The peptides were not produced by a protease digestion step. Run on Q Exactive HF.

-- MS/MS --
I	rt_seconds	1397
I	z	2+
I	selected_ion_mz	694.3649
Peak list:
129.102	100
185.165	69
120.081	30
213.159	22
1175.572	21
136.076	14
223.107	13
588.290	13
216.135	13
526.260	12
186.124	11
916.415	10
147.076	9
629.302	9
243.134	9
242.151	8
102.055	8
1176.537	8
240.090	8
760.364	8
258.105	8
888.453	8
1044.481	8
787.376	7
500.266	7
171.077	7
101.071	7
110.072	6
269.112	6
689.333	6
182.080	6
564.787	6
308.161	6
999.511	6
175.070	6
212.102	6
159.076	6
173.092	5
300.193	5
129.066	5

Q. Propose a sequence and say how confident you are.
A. VISAEKAYHEQL (confidence 99%)

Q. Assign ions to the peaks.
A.
m/z 101.071: Q immonium
m/z 102.055: E immonium
m/z 110.072: H immonium
m/z 136.076: Y immonium
m/z 159.076: internal SA
m/z 185.165: a2+
m/z 213.159: b2+
m/z 242.151: y2-H2O+
m/z 243.134: y2-NH3+
m/z 300.193: b3+
m/z 500.266: b5+
m/z 526.260: y4+
m/z 564.787: b10++
m/z 588.290: y10++
m/z 689.333: y5+
m/z 760.364: y6+
m/z 888.453: y7+
m/z 999.511: b9+
m/z 1175.572: y10+

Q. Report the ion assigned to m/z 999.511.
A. Assignment for m/z 999.511: b9+, i.e. the first 9 residues (VISAEKAYH), charge 1+.

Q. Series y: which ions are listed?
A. y4, y5, y6, y7 and y10.